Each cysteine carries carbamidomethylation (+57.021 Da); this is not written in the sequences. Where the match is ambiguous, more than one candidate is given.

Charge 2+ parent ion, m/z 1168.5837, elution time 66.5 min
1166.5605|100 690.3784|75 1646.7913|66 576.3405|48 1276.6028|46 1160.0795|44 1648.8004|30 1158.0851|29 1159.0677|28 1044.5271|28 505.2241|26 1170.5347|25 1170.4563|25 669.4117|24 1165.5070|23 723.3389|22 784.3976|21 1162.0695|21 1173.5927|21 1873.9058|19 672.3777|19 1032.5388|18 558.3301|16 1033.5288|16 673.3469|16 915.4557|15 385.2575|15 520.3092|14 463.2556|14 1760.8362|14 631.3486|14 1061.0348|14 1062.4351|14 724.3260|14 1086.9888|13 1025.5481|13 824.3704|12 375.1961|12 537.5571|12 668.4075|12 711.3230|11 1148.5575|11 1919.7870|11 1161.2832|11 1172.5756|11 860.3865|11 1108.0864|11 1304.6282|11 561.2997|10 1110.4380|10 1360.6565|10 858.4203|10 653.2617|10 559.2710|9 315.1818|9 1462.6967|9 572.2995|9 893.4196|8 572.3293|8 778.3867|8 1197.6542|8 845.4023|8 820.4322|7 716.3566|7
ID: FTTLLNPSSVDEPVLAFGDDAK
Probability correct: 90%
Theoretical neutral mass: 2335.1584 Da; Share of listed intensity explained: 40%; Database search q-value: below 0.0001; Observed mass: 2335.153 Da; Order not fixed by the main ion series: F1-T2, T3-L4, P7-S8, S9-V10, D11-E12, P13-L15, A16-F17, G18-K22
Assigned peaks: b4 (463.26), y5 (505.22), b5-H2O (558.33), b5 (576.34), b6-H2O (672.38), b6-NH3 (673.35), b6 (690.38), y7 (723.34), y10 (1032.54), y20^2 (1044.53), parent-NH3^2 (1160.08), y12 (1276.60), b12 (1304.63), y14 (1462.70), y16 (1646.79), y17 (1760.84), y18 (1873.91)

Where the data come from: The sample is from Arabidopsis thaliana. Conditions of this sample: extract: IgG bead affinity purification, in-gel tryptic digest. Digested with trypsin. MS used: maXis.